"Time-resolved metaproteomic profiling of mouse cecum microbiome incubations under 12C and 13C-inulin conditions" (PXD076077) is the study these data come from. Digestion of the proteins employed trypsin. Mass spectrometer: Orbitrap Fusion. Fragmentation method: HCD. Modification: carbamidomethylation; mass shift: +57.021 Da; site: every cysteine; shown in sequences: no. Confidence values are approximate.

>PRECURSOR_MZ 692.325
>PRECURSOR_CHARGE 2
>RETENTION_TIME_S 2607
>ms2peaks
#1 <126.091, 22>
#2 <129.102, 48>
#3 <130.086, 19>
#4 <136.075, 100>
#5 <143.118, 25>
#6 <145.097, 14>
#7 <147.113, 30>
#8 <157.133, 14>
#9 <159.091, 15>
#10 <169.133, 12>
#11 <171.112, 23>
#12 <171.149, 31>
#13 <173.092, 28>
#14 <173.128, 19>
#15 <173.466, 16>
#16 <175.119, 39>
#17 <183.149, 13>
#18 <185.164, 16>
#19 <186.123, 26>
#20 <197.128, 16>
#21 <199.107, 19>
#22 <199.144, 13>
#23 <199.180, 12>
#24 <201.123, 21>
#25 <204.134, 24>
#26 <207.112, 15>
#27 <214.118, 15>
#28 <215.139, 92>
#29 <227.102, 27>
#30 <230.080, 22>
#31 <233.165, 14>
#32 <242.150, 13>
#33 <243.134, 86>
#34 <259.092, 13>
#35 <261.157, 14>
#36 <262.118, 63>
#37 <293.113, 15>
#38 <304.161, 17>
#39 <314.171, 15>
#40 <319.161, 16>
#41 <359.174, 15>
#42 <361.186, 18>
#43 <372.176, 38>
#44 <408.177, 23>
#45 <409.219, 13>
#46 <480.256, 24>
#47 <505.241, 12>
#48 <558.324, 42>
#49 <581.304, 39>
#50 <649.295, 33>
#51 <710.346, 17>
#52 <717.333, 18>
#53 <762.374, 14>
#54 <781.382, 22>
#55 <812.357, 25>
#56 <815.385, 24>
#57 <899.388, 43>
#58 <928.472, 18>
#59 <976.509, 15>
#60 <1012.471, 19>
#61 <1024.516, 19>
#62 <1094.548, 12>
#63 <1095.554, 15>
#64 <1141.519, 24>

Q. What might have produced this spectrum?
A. IEELSYGSWDGK
Confidence: high

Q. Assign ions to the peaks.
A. {"129.102": "y1-H2O", "130.086": "y1-NH3", "136.075": "imm. Y", "147.113": "y1", "159.091": "imm. W", "186.123": "y2-H2O", "204.134": "y2", "215.139": "a2", "243.134": "b2", "319.161": "y3", "372.176": "b3", "505.241": "y4", "649.295": "y6", "812.357": "y7", "899.388": "y8", "1012.471": "y9", "1141.519": "y10"}

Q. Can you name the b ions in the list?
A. b2 and b3.

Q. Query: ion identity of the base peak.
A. That's imm. Y at m/z 136.075, in other words the immonium ion of tyrosine.

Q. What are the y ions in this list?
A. y1, y2, y3, y4, y6, y7, y8, y9 and y10.